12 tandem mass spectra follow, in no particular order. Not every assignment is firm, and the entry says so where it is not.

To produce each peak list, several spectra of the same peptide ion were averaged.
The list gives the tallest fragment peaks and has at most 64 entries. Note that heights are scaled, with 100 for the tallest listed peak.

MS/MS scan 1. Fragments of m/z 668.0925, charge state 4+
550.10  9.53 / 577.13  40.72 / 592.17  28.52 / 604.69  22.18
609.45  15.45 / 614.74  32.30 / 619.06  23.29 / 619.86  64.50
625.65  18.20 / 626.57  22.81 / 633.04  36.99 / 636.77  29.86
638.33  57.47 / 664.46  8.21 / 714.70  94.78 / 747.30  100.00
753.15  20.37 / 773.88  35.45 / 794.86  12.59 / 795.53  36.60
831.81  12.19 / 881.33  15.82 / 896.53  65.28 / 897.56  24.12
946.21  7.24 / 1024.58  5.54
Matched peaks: y5 at 664.46, y6 +M at 795.53, y7 +T at 896.53, y8 +Q at 1024.58, y19+++ at 747.30, b16+++ at 592.17, b21+++ at 794.86, b11-H3PO4++ at 577.13, y7 isotope at 897.56
Matches:
* LSDDGIKRT(ph)PSGKPIQTMYVLNR	40%
* LS(ph)DDGIKRTPSGKPIQTMYVLNR	35%
* LSDDGIKRTPS(ph)GKPIQTMYVLNR	15%
The fragments leave the site open.

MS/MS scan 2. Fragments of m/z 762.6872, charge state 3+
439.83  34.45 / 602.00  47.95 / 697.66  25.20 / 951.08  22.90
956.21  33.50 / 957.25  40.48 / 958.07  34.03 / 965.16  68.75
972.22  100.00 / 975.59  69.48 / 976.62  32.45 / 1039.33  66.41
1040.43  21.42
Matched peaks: y8++ at 439.83, y9 +P at 975.59, y17++ at 951.08, b17++ at 957.25, b18-H3PO4++ at 965.16, y9 isotope at 976.62
Matches:
* C(pyrocam)IEKESNDGNT(ph)PHASPLIIK	45%
* C(pyrocam)IEKES(ph)NDGNTPHASPLIIK	30%
* C(pyrocam)IEKESNDGNTPHAS(ph)PLIIK	10%
The fragments leave the site open.

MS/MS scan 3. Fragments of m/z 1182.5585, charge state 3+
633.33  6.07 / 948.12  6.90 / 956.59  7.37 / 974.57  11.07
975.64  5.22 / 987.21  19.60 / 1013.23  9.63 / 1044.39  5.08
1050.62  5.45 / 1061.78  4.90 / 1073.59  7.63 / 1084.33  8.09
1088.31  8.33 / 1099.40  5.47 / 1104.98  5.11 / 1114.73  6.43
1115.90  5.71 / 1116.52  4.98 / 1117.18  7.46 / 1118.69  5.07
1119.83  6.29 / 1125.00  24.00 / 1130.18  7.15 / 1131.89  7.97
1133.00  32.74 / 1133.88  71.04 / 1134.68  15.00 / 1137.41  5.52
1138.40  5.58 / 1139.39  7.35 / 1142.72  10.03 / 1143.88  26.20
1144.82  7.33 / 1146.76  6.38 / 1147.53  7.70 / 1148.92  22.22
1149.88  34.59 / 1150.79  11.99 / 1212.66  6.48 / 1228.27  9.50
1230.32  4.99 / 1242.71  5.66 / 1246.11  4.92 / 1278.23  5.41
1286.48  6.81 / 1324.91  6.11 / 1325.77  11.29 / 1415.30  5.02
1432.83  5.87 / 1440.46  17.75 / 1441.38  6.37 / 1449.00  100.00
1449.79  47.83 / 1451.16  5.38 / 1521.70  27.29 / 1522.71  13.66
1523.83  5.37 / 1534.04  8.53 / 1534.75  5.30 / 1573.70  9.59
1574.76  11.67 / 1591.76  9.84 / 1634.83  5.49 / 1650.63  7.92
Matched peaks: y8 at 974.57, y9 +V at 1073.59, y13 at 1521.70, y14 +I at 1634.83, y17++ +PQL at 987.21, y21++ at 1212.66, y25++ at 1449.00, y27++ +GI at 1534.04, y28++ +D at 1591.76, b14 at 1573.70, b18++ at 1013.23, b6-NH3 at 633.33, b22-H2O++ at 1228.27, y8 isotope at 975.64, y13 isotope at 1522.71, b14 isotope at 1574.76
Matches:
* NSYDGIPNNFNHEAPQLIGNNYVFTSIYDTK	90%
Molecular formula: C159H229N41O52

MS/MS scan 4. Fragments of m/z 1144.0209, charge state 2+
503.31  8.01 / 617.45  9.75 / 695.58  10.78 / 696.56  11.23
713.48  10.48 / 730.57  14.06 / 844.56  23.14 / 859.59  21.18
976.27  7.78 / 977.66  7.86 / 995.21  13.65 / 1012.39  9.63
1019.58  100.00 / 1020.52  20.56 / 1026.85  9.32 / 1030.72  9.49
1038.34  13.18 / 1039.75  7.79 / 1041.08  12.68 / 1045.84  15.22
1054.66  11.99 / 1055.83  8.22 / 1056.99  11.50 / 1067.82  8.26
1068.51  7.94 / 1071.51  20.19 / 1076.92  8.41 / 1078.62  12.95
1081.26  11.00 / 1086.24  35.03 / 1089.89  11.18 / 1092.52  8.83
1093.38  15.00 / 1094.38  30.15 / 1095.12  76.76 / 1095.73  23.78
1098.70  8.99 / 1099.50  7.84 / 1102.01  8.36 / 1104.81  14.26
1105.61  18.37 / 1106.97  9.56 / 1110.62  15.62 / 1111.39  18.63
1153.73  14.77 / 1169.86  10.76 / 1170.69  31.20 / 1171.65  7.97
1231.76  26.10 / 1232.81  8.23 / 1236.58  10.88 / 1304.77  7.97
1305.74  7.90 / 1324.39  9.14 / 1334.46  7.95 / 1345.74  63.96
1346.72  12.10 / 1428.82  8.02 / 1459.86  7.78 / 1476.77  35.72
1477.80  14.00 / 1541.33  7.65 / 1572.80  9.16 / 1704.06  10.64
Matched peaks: y4 at 503.31, y5 +N at 617.45, y6 +L at 730.57, y7 +E at 859.59, y8 +C(cam) at 1019.58, y10 +LV at 1231.76, y11 +N at 1345.74, y12 +M at 1476.77, y14 +NL at 1704.06, b12 at 1428.82, y17-H2O++ at 995.21, b8-H3PO4 at 844.56, b11-H3PO4 at 1170.69, b14-H3PO4 at 1572.80, b7-H3PO4 or y6-NH3 at 713.48, precursor-H3PO4++ at 1095.12, y8 isotope at 1020.52, b11-H3PO4 isotope at 1171.65, y10 isotope at 1232.81, y11 isotope at 1346.72, y12 isotope at 1477.80
Matches:
* S(ph)LSESNLMNLVC(cam)ELNNIEK	45%
* SLS(ph)ESNLMNLVC(cam)ELNNIEK	35%
* SLSES(ph)NLMNLVC(cam)ELNNIEK	15%
The fragments leave the site open.
From protein: MATH and LRR domain-containing protein PFE0570w (PFE0570w, Q8I3Z1)

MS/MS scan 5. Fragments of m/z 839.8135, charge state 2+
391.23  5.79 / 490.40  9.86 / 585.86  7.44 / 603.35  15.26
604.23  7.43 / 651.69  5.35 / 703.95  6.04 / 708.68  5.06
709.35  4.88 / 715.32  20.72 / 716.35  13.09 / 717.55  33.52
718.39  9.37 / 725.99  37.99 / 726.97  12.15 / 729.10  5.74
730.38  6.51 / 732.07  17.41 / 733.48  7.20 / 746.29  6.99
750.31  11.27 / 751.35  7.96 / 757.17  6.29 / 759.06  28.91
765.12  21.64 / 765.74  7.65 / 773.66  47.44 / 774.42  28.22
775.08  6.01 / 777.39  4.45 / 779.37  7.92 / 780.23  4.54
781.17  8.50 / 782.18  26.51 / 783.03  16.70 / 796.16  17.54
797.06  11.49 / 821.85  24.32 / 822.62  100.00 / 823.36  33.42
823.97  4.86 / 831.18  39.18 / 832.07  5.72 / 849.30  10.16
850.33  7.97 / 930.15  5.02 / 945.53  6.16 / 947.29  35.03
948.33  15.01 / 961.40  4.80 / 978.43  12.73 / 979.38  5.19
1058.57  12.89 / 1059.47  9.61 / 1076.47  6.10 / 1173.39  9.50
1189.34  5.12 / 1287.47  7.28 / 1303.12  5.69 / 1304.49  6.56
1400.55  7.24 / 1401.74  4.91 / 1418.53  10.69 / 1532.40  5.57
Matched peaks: y6 at 746.29, y8 +SN at 947.29, y9 +E at 1076.47, y10 +L at 1189.34, y12++ +NN at 709.35, b5 at 603.35, b6 +E at 732.07, b12 at 1418.53, b13 +N at 1532.40, y6-NH3 at 729.10, y8-H3PO4 at 849.30, y9-H3PO4 at 978.43, b6-NH3 at 715.32, precursor-H2O++ at 831.18, b5 isotope at 604.23, y8 isotope at 948.33, y9-H3PO4 isotope at 979.38
Matches:
* NM(ox)NNLESNNM(ox)S(ph)GNK	75%
* NM(ox)NNLES(ph)NNM(ox)SGNK	20%
The fragments leave the site open.

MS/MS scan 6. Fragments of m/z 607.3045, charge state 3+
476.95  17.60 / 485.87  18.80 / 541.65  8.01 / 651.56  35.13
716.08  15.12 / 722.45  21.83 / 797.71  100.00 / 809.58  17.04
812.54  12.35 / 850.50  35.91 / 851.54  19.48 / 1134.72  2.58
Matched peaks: y7 at 850.50, y10 +GKV at 1134.72, b8++ at 485.87, y14-H3PO4++ at 797.71, b8-H2O++ at 476.95, b9-H2O++ or b9-NH3++ at 541.65, y7 isotope at 851.54
Matches:
* KFDS(ph)KGKVEFIENAK	60%

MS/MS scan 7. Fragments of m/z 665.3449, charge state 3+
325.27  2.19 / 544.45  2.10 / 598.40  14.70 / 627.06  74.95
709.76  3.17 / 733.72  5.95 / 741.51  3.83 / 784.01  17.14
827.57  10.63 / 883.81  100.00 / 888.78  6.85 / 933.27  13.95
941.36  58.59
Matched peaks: y15++ at 883.81, y16++ +D at 941.36, b3-H2O at 325.27, b7-NH3 at 741.51
Matches:
* IDNSLNTNIHQYHIVGR	60%

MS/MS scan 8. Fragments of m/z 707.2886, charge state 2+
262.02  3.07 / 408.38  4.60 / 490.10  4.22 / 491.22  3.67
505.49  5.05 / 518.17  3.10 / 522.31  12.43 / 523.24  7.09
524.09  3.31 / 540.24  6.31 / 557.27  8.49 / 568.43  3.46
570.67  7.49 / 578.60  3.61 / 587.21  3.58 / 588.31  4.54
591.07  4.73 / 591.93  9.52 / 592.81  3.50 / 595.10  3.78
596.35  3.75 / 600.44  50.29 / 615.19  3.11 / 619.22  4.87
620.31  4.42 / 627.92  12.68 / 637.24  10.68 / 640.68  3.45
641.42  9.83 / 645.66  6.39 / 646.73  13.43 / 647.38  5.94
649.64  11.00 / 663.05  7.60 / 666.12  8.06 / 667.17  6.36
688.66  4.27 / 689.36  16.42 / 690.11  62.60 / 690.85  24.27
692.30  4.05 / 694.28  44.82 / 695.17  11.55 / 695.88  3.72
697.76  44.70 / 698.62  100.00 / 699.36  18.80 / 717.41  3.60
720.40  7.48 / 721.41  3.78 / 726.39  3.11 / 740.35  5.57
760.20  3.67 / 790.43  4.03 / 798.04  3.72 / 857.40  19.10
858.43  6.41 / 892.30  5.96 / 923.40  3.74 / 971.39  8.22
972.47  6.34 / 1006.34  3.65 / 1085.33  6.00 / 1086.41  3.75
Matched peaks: y4 at 522.31, y5 +D at 637.24, y6 +G at 694.28, y7 +Y at 857.40, y8 +N at 971.39, y10++ +NN at 600.44, b5 at 557.27, b6 +Y at 720.40, b8 +GD at 892.30, b9 +N at 1006.34, y5-H2O at 619.22, b5-NH3 at 540.24, a6 at 692.30, precursor-H2O++ at 698.62, y6 isotope at 695.17, b6 isotope at 721.41, y7 isotope at 858.43, y8 isotope at 972.47
Matches:
* DVNNNYGDNNM(ox)K	99%
Molecular formula: C55H84N18O24S

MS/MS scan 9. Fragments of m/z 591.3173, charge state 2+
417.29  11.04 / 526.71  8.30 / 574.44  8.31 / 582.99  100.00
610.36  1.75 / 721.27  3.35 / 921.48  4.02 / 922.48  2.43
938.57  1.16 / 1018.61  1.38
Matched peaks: y4 at 417.29, y10++ at 526.71, b9 at 921.48, b6-H2O at 610.36, b10-NH3 at 1018.61, b9 isotope at 922.48
Matches:
* EALSNLHGVNK	90%
Molecular formula: C50H84N16O17; From protein: Myosin-A (MyoA, Q8IDR3)

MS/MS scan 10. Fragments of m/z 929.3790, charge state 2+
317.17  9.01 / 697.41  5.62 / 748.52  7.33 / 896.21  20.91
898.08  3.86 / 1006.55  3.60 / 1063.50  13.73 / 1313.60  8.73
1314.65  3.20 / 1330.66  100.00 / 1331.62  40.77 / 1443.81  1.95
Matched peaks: y9 at 1063.50, y12 +PGL at 1330.66, y13 +I at 1443.81, y12-NH3 at 1313.60, b3-H3PO4 at 317.17, b7-H3PO4 at 697.41, b9-NH3 at 1006.55, y12-NH3 isotope at 1314.65, y12 isotope at 1331.62
Matches:
* S(ph)C(cam)SIPGLNNMNDDVNK	40%
* SC(cam)S(ph)IPGLNNMNDDVNK	20%
The fragments leave the site open.

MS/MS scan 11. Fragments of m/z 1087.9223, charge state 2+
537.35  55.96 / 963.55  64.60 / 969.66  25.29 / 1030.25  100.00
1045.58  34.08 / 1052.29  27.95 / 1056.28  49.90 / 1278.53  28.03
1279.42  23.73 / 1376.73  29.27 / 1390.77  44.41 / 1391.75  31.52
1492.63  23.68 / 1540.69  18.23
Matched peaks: y4 at 537.35, b12 at 1376.73, b12-H3PO4 at 1278.53, b14-H3PO4 at 1540.69, b12-H3PO4 isotope at 1279.42
Matches:
* GMINDEDS(ph)AAEYDFSFQR	40%
* GMINDEDSAAEYDFS(ph)FQR	20%
The fragments leave the site open.

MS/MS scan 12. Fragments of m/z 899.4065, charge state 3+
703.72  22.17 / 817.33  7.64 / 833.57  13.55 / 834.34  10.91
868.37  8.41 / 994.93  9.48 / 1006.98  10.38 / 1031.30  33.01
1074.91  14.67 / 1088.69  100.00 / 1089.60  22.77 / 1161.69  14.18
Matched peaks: y17++ at 1031.30, y11++ or y12-H3PO4++ at 703.72, y18++ or b19-H3PO4++ at 1088.69
Matches:
* YDLENSELEVVSC(cam)S(ph)PVDKEYIK	35%
* YDLENSELEVVS(ph)C(cam)SPVDKEYIK	10%
* YDLENSELEVVSC(cam)SPVDKEY(ph)IK	5%
* YDLENS(ph)ELEVVSC(cam)SPVDKEYIK	5%
The fragments leave the site open.

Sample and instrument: Sample from Plasmodium falciparum. MS2 fragmentation method: CID. The fragment scans are low resolution (about ±0.5 m/z).